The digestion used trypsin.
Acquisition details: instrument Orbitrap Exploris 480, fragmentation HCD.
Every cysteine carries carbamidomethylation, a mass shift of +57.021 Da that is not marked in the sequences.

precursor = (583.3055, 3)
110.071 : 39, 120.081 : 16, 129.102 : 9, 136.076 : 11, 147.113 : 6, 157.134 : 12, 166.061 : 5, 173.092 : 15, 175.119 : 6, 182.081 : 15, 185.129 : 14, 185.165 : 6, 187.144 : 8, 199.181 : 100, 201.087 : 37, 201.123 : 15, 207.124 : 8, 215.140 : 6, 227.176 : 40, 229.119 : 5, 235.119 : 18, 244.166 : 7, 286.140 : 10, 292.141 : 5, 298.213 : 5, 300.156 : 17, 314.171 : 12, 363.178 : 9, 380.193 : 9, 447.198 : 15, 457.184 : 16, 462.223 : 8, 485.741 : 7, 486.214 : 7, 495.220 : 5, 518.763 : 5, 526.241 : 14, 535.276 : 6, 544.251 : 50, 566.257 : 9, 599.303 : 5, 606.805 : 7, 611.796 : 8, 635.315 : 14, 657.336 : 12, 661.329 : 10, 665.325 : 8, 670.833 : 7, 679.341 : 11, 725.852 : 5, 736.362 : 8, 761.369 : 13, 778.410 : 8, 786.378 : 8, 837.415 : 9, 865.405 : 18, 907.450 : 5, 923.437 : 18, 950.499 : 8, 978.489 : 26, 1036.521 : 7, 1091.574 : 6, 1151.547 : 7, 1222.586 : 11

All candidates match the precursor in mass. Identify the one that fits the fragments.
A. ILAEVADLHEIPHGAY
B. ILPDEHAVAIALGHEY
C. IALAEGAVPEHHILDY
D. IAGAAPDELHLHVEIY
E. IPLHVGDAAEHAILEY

Option A.

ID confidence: 0.99
Assigned peaks: 110.071 is imm. H; 136.076 is imm. Y; 157.134 is LA-28 internal; 173.092 is AE-28 internal; 182.081 is y1; 185.129 is LA internal; 199.181 is a2; 201.087 is AE internal; 201.123 is EV-28 internal; 207.124 is PH-28 internal; 227.176 is b2; 229.119 is EV internal; 235.119 is PH internal; 286.140 is VAD internal; 292.141 is PHG internal; 298.213 is b3; 300.156 is AEV internal; 314.171 is LAE internal; 363.178 is PHGA internal; 380.193 is LHE internal; 447.198 is y4; 462.223 is y8^2+; 495.220 is DLHE internal; 518.763 is y9^2+; 544.251 is y5; 611.796 is y11^2+; 657.336 is y6; 661.329 is y12^2+; 725.852 is y13^2+; 761.369 is y14^2+; 786.378 is y7; 923.437 is y8; 1036.521 is y9; 1091.574 is b10; 1151.547 is y10; 1222.586 is y11